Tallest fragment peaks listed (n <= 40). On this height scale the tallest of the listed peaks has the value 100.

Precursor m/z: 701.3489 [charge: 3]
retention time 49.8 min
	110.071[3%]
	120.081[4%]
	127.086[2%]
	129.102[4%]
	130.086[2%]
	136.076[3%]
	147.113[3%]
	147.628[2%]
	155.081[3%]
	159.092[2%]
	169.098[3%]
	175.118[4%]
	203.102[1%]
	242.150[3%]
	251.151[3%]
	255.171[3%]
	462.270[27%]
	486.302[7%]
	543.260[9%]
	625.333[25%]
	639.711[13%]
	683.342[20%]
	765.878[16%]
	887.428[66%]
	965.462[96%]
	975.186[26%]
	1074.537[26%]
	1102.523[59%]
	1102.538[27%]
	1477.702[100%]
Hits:
1) GPLAEREPDHIFDYPAFK (prob. 90%)
PTMs: none; Formula: C98H140N24O28; Monoisotopic mass: 2101.0269 Da; Error: -1.0 ppm; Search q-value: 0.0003; Organism: Chlamydomonas reinhardtii
What each peak is: 147.113 [y1]; 462.270 [y4]; 625.333 [y5]; 887.428 [y7]; 155.081 [b2]; 965.462 [b9]; 1102.523 [b10]; 1477.702 [b13]; 129.102 [y1-H2O]; 130.086 [y1-NH3]; 127.086 [a2]; 1074.537 [a10]; 169.098 [internal-PA]; 251.151 [internal-HI]; 110.071 [H immonium]; 120.081 [F immonium]; 136.076 [Y immonium]

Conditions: Sample from Chlamydomonas reinhardtii. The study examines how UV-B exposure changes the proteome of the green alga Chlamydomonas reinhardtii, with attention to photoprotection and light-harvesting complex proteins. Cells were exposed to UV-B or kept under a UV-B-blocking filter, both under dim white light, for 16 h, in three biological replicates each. Recorded for this sample: material: cells, membrane-enriched pellet; treatment: control (UV-B blocked); time: 16 h; medium: High Salt Medium. Proteolytic enzyme: trypsin. The instrument was Q Exactive HF.